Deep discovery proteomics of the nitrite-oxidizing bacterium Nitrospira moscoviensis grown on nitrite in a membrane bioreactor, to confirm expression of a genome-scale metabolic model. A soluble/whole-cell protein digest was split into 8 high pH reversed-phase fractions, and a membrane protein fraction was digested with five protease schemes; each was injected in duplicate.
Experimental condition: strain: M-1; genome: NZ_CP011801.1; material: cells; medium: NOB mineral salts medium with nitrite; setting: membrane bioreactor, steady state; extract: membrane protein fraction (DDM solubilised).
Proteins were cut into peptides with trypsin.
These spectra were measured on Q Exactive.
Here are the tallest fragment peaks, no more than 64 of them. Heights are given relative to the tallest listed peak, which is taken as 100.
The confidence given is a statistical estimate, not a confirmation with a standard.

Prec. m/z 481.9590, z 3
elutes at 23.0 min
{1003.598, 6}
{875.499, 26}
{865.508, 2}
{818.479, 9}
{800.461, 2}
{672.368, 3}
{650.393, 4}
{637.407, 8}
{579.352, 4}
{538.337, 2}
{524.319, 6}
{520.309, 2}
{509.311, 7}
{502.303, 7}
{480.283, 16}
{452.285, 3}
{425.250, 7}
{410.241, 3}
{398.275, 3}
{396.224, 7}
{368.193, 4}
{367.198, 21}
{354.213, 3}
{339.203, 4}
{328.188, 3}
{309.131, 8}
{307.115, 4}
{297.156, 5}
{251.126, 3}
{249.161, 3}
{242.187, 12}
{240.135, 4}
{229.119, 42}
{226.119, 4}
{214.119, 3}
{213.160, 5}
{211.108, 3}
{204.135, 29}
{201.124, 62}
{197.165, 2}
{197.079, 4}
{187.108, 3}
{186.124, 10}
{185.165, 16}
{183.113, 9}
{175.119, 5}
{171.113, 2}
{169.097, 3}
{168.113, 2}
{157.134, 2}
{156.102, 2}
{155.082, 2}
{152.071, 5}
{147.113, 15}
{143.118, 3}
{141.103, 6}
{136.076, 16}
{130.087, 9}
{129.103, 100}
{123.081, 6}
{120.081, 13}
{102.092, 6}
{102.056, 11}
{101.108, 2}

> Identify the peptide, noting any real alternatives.
VEVLKGPAAVLYGK (prob. 0.99)

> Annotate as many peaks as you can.
101.11 Imm-K, 102.06 Imm-E, 129.10 y(1)-H2O, 130.09 y(1)-NH3, 136.08 Imm-Y, 141.10 internal PA-CO, 143.12 internal AV-CO, 147.11 y(1), 155.08 internal GP, 169.10 internal PA, 171.11 internal AV, 185.17 internal VL-CO, 186.12 y(2)-H2O, 187.11 y(2)-NH3, 201.12 a(2), 204.14 y(2), 211.11 b(2)-H2O, 213.16 internal VL, 226.12 internal GPA, 229.12 b(2), 240.14 internal PAA, 242.19 internal LK, 297.16 internal GPAA, 328.19 b(3), 339.20 internal PAAV, 354.21 internal KGPA, 367.20 y(3), 398.28 internal VLKG, 452.29 internal PAAVL, 480.28 y(4), 502.30 y(10)++, 579.35 y(5), 650.39 y(6), 818.48 y(8), 875.50 y(9), 1003.60 y(10)

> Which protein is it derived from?
TonB-dependent receptor (NITMOv2_1614, A0A0K2GAR6), residues 164 to 177.

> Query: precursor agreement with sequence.
From the calculated m/z, 481.9572, an error of +3.8 ppm follows.

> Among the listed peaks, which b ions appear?
b2 and b3.

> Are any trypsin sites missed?
Count: 1. Location: after K5.